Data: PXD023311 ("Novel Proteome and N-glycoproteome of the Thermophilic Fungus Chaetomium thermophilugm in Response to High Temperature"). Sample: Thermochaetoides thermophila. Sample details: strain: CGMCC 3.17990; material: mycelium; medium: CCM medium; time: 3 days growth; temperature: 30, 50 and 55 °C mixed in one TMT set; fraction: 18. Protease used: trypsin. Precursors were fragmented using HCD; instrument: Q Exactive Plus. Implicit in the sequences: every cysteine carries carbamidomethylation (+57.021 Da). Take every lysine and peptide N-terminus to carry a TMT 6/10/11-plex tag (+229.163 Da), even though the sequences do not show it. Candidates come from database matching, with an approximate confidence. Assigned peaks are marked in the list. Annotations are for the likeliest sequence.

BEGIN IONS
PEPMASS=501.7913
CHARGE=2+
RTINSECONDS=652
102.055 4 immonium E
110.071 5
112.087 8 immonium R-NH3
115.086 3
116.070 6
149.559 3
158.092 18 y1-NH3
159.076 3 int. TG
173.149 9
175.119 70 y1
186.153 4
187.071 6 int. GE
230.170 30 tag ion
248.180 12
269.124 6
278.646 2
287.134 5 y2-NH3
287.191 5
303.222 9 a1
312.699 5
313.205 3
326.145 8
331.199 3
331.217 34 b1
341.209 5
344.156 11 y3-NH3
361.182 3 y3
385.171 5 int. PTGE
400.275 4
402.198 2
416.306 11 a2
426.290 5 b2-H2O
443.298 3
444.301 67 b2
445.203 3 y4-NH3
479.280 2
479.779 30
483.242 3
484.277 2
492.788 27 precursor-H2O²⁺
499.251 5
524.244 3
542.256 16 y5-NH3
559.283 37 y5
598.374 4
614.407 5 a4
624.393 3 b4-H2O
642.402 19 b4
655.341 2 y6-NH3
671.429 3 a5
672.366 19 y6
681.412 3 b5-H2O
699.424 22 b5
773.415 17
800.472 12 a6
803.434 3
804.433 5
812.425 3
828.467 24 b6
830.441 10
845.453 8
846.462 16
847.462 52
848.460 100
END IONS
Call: TLPTGER [confident]
PTMs: only the fixed ones; Theoretical neutral mass: 1001.5708 Da; Intensity explained: 58%; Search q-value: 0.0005; Protein match: Peptide transporter-like protein (CTHT_0062400, G0SE47); Taxon: Chaetomium thermophilum; Residues whose order the peaks leave open: P3-T4